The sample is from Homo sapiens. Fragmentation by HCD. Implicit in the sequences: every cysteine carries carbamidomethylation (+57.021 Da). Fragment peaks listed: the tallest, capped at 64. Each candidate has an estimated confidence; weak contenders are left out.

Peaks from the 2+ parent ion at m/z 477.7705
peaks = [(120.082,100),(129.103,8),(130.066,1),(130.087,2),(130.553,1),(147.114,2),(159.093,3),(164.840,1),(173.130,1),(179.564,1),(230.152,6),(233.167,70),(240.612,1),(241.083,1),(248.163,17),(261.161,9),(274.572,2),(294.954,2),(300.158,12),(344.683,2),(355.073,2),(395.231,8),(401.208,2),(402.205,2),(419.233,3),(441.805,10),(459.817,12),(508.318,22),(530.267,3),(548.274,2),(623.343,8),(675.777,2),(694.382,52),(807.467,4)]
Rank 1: FLADLFTK
Chance of being right: 99%
Mods: none
Elemental formula: C47H71N9O12
Calculated mass: 953.5222 Da
Cleavages seen: 7 of 7
Taxon: Homo sapiens
Order not fixed by the main ion series: none
Fragment annotation:
imm. F: 120.082
a2: 233.167
y6: 694.382
y4: 508.318
y2: 248.163
int. LAD: 300.158
b2: 261.161
y1-H2O: 129.103
y3: 395.231
y5: 623.343
y2-H2O: 230.152
y7: 807.467
y1: 147.114
y1-NH3: 130.087